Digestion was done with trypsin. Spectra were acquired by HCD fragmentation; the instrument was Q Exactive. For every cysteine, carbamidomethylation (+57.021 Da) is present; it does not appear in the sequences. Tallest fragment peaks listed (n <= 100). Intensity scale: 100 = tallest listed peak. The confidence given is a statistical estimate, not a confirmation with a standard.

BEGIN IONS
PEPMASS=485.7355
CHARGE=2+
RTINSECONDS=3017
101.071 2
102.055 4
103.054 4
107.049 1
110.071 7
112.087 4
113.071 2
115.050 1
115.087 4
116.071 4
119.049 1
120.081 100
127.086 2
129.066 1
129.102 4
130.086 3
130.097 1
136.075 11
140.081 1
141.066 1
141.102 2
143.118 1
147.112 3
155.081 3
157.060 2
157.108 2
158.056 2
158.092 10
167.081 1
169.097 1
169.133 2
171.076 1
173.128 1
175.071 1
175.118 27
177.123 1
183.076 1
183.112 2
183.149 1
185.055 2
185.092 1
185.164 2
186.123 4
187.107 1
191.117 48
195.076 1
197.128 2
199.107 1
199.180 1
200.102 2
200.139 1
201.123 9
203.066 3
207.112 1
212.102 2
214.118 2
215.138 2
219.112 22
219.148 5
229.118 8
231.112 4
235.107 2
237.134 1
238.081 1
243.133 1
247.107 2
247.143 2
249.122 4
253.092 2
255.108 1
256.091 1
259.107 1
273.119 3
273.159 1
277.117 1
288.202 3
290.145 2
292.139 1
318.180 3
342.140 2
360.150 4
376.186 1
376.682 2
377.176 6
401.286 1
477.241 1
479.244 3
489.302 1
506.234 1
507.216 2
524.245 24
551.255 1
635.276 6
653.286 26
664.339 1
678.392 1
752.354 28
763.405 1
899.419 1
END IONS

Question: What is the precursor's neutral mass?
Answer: The value is 969.456 Da, the product of (m/z − 1.00728) and 2.

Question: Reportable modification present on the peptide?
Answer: Modifications to report: none.

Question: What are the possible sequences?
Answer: AFVEFSDR
Assignment confidence: 0.99

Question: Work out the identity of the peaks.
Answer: imm E = 102.055; imm R-NH3 = 112.087; imm F = 120.081; y1-H2O = 157.108; y1-NH3 = 158.092; internal SD-CO = 175.071; y1 = 175.118; internal SD-H2O = 185.055; a2 = 191.117; internal VE-CO = 201.123; internal SD = 203.066; internal FS-CO = 207.112; b2 = 219.112; internal FV-CO = 219.148; internal VE = 229.118; internal FS = 235.107; internal FV = 247.143; internal EF-CO = 249.122; internal EF-H2O = 259.107; y2-NH3 = 273.119; internal EF = 277.117; y2 = 290.145; b3 = 318.180; y3-NH3 = 360.150; internal FVE = 376.186; y6^2 = 376.682; y3 = 377.176; y4-H2O = 506.234; y4-NH3 = 507.216; y4 = 524.245; y5-H2O = 635.276; y5 = 653.286; y6 = 752.354; y7 = 899.419

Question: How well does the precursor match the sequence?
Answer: Since the calculated m/z is 485.7351, the error works out to +0.9 ppm.